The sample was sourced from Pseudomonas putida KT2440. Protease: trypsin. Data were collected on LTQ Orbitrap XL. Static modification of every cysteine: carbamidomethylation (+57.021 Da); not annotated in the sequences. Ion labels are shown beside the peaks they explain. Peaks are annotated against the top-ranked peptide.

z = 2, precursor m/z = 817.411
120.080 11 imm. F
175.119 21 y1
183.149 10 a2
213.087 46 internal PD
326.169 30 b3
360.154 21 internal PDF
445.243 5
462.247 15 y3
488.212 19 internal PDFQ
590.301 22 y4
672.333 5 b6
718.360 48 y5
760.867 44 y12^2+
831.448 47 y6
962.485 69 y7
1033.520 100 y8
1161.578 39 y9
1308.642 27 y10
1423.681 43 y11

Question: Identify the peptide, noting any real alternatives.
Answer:
  LPDFQAMLQQWTR - 99%